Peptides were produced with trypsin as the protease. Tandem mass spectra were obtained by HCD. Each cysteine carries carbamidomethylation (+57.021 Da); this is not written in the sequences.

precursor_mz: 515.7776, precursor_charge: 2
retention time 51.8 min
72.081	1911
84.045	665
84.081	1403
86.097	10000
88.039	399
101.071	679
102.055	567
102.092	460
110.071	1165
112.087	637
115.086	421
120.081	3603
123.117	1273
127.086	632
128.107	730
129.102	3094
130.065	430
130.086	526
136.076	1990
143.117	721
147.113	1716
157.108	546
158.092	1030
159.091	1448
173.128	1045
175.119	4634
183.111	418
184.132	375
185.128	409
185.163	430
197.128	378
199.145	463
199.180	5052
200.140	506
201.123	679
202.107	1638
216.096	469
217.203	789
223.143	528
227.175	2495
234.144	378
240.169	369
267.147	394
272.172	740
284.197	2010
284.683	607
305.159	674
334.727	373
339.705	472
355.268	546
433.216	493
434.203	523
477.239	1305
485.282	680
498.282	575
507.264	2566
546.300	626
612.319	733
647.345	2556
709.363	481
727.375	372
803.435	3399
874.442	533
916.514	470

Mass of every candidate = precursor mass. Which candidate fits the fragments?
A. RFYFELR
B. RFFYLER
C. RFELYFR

C, that is, RFELYFR.

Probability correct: 99%
Interpreted peaks: immonium E-H2O = 84.045; immonium L/I = 86.097; immonium E = 102.055; immonium R-NH3 = 112.087; immonium F = 120.081; immonium Y = 136.076; y1-H2O = 157.108; y1-NH3 = 158.092; y1 = 175.119; y2-NH3 = 305.159; b3 = 433.216; precursor-NH3²⁺ = 507.264; b4 = 546.300; b5 = 709.363; y5 = 727.375; y6 = 874.442
Likely co-fragmented peptide: ILGVGISTGGR, 2+, precursor 515.31. Ions: b2 = 227.175; b3 = 284.197; y5 = 477.239; y7 = 647.345; y9 = 803.435; y10 = 916.514